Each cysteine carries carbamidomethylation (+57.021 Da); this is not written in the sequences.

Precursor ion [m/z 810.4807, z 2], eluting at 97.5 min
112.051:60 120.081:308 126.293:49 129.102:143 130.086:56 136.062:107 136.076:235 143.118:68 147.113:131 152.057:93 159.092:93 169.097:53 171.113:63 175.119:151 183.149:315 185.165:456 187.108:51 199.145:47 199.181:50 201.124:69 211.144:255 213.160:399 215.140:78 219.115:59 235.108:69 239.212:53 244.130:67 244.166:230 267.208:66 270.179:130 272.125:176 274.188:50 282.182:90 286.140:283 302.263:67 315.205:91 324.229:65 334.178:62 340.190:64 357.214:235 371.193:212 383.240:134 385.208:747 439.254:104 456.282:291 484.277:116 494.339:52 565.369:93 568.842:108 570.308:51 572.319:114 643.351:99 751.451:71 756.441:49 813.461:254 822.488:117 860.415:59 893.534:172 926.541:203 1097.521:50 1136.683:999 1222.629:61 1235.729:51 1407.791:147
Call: VLGDVPILGLAWAAPK, probability 0.99
Modifications: none
Chemical formula: C78H126N18O19
Precursor error: +1.3 ppm
Protein match: Lipase (Esi_0167_0014, D8LGE2)
Protein positions: 283-298
Organism: Ectocarpus siliculosus
Precursor neutral mass: 1618.947 Da
Annotation:
129.102: y1-H2O
130.086: y1-NH3
143.118: int(LG-CO)
147.113: y1
159.092: W immonium
169.097: int(AP)
171.113: int(LG)
183.149: int(PI-CO)
185.165: a2
211.144: int(PI)
213.160: b2
244.166: y2
270.179: b3
272.125: int(GDV)
286.140: int(LGD)
315.205: y3
324.229: int(PIL)
357.214: a4
385.208: b4
456.282: a5
484.277: b5
565.369: int(PILGLA)
568.842: y11++
572.319: y5
643.351: y6
756.441: y7
813.461: y8
926.541: y9
1136.683: y11
1407.791: y14

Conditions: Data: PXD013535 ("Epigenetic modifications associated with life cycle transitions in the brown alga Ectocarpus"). Species sampled: Ectocarpus siliculosus. Conditions of this sample: strain: Ec32; material: histones from isolated nuclei; extract: acid-extracted histones, SDS-PAGE gel band, protease digest. Digest: trypsin. MS instrument: Q Exactive HF-X | fragmentation: HCD.